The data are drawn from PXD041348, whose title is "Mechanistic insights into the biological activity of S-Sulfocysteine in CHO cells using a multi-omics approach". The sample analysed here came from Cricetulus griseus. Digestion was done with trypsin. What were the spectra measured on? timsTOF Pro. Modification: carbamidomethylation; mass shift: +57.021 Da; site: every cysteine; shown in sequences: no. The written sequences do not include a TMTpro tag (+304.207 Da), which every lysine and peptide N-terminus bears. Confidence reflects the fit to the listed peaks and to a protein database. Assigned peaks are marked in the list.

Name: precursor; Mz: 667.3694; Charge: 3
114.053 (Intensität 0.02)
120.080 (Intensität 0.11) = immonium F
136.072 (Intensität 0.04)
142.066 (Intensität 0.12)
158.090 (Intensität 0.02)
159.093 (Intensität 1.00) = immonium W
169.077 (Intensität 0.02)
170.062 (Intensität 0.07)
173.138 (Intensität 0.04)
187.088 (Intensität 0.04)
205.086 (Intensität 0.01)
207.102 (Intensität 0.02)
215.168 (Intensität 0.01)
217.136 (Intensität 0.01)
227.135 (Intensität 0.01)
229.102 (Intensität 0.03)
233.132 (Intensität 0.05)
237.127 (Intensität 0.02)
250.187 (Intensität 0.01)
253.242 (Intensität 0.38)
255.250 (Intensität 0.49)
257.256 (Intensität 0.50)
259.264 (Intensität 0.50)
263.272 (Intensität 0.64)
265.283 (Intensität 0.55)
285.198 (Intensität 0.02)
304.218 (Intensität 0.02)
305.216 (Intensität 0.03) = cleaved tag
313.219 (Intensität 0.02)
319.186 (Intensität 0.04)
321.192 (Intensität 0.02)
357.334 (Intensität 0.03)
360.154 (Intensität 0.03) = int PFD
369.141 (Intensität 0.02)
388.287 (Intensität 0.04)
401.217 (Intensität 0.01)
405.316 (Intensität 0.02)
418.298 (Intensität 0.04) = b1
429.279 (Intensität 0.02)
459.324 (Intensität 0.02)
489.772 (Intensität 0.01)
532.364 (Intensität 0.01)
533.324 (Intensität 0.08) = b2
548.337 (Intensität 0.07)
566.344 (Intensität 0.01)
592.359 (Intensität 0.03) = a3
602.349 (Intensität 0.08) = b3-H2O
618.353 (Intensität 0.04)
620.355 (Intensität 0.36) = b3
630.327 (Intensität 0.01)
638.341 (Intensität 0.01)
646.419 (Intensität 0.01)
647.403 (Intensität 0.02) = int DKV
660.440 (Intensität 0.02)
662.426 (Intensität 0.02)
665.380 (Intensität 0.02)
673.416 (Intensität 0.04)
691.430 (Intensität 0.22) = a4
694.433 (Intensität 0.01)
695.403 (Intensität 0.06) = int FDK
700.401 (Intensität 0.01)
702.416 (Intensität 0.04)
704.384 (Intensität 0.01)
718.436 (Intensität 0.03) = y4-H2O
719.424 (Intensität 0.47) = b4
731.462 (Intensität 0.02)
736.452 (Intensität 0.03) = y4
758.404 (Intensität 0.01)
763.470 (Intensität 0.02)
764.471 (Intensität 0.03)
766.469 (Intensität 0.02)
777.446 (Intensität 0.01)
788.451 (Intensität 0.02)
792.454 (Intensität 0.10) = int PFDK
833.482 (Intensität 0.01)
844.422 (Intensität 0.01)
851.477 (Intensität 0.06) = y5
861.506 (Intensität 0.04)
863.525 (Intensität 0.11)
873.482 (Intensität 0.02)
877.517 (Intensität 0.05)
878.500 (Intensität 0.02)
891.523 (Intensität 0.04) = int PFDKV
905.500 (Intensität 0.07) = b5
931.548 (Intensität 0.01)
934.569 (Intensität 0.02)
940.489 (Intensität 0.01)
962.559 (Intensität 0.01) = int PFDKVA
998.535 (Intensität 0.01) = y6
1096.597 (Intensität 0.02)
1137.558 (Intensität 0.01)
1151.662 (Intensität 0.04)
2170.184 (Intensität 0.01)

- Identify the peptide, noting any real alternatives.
    IDSVWPFDKVAD | 99%